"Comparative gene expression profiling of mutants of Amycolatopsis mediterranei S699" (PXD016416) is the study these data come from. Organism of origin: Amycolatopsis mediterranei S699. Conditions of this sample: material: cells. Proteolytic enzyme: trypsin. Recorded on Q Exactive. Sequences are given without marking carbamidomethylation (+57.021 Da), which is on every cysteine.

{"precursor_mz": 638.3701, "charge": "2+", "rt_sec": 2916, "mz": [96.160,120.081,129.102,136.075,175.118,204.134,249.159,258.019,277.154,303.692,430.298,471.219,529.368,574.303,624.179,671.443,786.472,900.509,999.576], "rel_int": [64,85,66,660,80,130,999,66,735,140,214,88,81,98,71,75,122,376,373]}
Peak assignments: 204.134 [y_2], 430.298 [y_4], 529.368 [y_5], 671.443 [y_7], 786.472 [y_8], 900.509 [y_9], 999.576 [y_10], 277.154 [b_2], 129.102 [y_1-H2O], 249.159 [a_2], 136.075 [immonium Y]
Rank 1: YLVNDAAVLLGK (confident, 99%)
Molecular formula: C59H98N14O17 | Monoisotopic mass: 1274.7234 Da | Error: +1.7 ppm | Share of listed intensity explained: 85% | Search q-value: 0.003 | From protein: Probable adenylyltransferase/sulfurtransferase MoeZ (RAM_05685, A0A9R0U6I5) | Location: 146-157 | Protein's organism: Amycolatopsis mediterranei | Measured neutral mass: 1274.726 Da